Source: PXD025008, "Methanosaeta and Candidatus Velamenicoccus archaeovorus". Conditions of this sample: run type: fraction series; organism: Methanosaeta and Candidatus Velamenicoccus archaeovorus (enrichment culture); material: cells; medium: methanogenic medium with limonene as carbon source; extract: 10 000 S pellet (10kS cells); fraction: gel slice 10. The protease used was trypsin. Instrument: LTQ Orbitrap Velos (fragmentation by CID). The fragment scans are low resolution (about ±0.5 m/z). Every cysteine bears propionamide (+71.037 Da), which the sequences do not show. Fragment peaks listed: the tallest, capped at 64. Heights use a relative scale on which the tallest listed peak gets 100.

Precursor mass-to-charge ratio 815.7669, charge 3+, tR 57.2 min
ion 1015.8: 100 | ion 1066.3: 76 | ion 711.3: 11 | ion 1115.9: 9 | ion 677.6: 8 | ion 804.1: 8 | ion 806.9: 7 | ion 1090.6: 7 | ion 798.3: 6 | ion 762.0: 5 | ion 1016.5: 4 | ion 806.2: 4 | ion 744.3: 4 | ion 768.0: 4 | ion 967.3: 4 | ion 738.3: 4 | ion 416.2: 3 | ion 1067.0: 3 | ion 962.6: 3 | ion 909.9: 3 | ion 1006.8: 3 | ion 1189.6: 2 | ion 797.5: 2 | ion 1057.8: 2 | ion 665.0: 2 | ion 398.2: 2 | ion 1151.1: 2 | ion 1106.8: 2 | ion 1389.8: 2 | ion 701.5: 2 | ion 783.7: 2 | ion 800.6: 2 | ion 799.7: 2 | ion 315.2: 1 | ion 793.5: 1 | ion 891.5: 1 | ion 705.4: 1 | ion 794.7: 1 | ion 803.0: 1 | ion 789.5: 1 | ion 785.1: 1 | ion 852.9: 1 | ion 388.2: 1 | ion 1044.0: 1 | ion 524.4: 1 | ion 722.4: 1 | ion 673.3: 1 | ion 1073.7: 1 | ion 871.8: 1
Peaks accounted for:
909.9: y16^2+
967.3: y17^2+
1066.3: y19^2+
711.3: y19^3+
1115.9: y20^2+
744.3: y20^3+
768.0: y21^3+
677.6: y18^3+ or b19^3+
1015.8: y18^2+ or b19^2+
ID: GSAVTPDNLFDEGLIKDKEGLVK
Confidence: firm
Modifications: none | Chemical formula: C108H177N27O37 | Calculated mass: 2444.2799 Da | Precursor mass error: -0.4 ppm | Stretches of unproven order: G1-S2, T5-P6, N8-K23